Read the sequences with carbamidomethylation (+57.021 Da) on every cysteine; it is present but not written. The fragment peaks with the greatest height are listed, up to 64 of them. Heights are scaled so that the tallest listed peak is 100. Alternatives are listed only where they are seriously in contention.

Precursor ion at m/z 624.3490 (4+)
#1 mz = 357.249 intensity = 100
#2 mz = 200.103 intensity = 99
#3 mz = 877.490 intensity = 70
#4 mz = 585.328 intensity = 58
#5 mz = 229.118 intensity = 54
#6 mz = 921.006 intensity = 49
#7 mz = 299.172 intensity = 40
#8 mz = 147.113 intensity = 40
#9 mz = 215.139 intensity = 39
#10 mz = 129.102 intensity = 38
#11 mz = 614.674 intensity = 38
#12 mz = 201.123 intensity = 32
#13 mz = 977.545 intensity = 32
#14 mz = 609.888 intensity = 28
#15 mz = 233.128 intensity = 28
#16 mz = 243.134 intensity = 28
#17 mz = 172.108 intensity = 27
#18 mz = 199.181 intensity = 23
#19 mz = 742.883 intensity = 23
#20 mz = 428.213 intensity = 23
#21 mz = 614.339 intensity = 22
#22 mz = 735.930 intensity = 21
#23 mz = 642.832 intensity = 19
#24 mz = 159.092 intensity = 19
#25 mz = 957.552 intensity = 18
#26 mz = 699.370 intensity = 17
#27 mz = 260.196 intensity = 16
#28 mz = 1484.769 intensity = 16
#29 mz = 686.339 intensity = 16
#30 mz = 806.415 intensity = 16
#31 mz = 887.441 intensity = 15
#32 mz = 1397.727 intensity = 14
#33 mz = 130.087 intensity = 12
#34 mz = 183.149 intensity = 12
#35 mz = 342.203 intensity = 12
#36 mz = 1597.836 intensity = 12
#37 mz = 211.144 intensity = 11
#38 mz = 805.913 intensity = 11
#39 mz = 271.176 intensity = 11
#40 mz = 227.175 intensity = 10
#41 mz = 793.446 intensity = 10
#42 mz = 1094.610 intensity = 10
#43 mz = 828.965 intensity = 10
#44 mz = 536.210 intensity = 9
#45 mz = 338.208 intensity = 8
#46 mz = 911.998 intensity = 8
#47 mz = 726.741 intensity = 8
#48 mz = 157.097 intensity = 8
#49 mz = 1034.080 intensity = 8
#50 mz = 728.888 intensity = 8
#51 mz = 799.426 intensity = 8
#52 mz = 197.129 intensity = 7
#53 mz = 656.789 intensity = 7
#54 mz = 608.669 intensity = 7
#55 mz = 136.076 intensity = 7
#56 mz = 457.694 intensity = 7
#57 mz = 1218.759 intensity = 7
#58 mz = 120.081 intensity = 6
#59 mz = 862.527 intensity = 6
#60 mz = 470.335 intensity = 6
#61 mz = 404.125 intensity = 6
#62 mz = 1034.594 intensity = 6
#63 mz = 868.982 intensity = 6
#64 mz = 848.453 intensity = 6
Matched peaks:
| m/z | ion |
|---|---|
| 147.11 | y1 +K |
| 260.20 | y2 +L |
| 357.25 | y3 +P |
| 470.34 | y4 +I |
| 1218.76 | y10 |
| 609.89 | y10(2+) |
| 735.93 | y12(2+) +HD |
| 793.45 | y13(2+) +D |
| 828.97 | y14(2+) +A |
| 877.49 | y15(2+) +P |
| 585.33 | y15(3+) |
| 921.01 | y16(2+) +S |
| 614.34 | y16(3+) |
| 977.55 | y17(2+) +L |
| 1034.08 | y18(2+) +I |
| 200.10 | b2 +(carb)-GV |
| 299.17 | b3 +V |
| 428.21 | b4 +E |
| 129.10 | y1-18 |
| 130.09 | y1-17 |
| 868.98 | y15-17(2+) |
| 912.00 | y16-18(2+) |
| 172.11 | a2 |
| 271.18 | a3 |
| 183.15 | int(IP-28) |
| 197.13 | int(TL-18) |
| 199.18 | int(IL-28) |
| 201.12 | int(LS) |
| 211.14 | int(IP) |
| 215.14 | int(TL) |
| 227.18 | int(IL) |
| 229.12 | int(VE) |
| 243.13 | int(EI) |
| 342.20 | int(VEI) |
| 536.21 | int(PADHD) |
| 614.67 | y16(3+) iso1 |
Best match: (carb)-GVVEILSPADHDIRTLQHIPLK
Reliability: 80%
Not ruled out: something else (20%)
Measured neutral mass: 2493.367 Da

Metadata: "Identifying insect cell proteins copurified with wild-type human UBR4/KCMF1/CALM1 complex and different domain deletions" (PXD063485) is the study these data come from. Origin (species): Trichoplusia ni. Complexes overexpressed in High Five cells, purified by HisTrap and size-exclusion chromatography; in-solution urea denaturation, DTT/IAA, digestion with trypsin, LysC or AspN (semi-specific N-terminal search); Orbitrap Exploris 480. Experimental condition: strain: High Five cells; material: purified recombinant human UBR4/KCMF1/CALM1 complex with copurified insect proteins; extract: HisTrap affinity and size-exclusion purification. Peptides were generated by digestion with trypsin. How were the spectra acquired? On Orbitrap Exploris 480, using HCD.